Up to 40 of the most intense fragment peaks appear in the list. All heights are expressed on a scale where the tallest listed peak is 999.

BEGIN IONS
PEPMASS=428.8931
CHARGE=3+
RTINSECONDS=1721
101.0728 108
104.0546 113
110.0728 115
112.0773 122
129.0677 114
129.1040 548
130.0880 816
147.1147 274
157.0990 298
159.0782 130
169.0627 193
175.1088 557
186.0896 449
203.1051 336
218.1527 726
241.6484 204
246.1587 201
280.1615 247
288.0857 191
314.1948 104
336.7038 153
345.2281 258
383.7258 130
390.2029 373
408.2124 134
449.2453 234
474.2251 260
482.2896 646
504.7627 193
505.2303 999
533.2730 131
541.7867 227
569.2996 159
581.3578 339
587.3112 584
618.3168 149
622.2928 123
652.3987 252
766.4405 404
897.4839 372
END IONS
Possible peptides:
#1 TTGQMNAVHVAR (0.99)
Modifications: none
Calculated monoisotopic mass: 1283.6405 Da
Mass error: +13.2 ppm
Backbone bonds with an ion: 8 of 11
Measured neutral mass: 1283.657 Da
Assigned peaks:
mz,ion
246.1587,y(2)
345.2281,y(3)
482.2896,y(4)
241.6484,y(4)++
581.3578,y(5)
652.3987,y(6)
766.4405,y(7)
383.7258,y(7)++
897.4839,y(8)
449.2453,y(8)++
541.7867,y(10)++
203.1051,b(2)
504.7627,y(9)-NH3++
533.2730,y(10)-NH3++
175.1088,a(2)
101.0728,imm Q
104.0546,imm M
110.0728,imm H

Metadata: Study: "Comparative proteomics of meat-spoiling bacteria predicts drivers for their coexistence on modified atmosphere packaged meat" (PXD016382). Sample conditions: material: bacterial cells; medium: meat simulation medium; time: exponential growth phase. The enzyme used for digestion was trypsin. Instrument = Q Exactive HF-X; fragmentation = HCD.